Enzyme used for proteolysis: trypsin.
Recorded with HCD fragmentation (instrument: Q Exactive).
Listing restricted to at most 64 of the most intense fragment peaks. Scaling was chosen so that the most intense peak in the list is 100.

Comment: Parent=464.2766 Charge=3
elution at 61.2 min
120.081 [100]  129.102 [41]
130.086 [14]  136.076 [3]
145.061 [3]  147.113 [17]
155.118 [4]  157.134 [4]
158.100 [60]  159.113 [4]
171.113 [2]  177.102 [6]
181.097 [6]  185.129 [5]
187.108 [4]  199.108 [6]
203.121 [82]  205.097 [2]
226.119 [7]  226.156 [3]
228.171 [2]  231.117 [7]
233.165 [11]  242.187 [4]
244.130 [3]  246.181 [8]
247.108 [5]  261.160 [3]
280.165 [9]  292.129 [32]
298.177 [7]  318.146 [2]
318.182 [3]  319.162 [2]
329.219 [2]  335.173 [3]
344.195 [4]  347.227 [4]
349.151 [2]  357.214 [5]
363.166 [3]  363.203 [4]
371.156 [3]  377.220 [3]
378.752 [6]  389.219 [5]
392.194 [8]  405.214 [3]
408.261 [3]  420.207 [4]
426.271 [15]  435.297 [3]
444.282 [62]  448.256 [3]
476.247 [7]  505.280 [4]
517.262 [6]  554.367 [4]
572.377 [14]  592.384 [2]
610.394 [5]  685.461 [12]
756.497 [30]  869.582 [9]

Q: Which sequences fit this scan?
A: MVSGFIALKPTVK
Chance of being right: 99%
Other contenders: n/a

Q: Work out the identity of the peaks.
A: 147.11 [y1]; 246.18 [y2]; 347.23 [y3]; 444.28 [y4]; 572.38 [y5]; 685.46 [y6]; 756.50 [y7]; 378.75 [y7 2+]; 869.58 [y8]; 435.30 [y8 2+]; 231.12 [b2]; 318.15 [b3]; 129.10 [y1-H2O]; 130.09 [y1-NH3]; 228.17 [y2-H2O]; 329.22 [y3-H2O]; 426.27 [y4-H2O]; 554.37 [y5-H2O]; 203.12 [a2]; 145.06 [SG internal]; 157.13 [IA-CO internal]; 159.11 [VS-CO internal]; 171.11 [PT-CO internal]; 177.10 [GF-CO internal]; 181.10 [PT-H2O internal]; 185.13 [IA internal]; 187.11 [VS internal]; 199.11 [PT internal]; 205.10 [GF internal]; 226.12 [VSG-H2O internal]; 226.16 [KP internal]; 233.17 [FI-CO internal]; 242.19 [LK internal]; 244.13 [VSG internal]; 261.16 [FI internal]; 280.17 [PTV-H2O internal]; 292.13 [SGF internal]; 298.18 [PTV internal]; 318.18 [GFI internal]; 389.22 [GFIA internal]; 405.21 [SGFI internal]; 120.08 [immonium F]

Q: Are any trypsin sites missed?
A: No.

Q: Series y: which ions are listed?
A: y1, y2, y3, y4, y5, y6, y7 and y8.

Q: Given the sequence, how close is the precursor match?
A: Calculation gives m/z 464.2757, hence an error of +1.9 ppm.

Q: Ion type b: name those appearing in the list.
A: b2 and b3.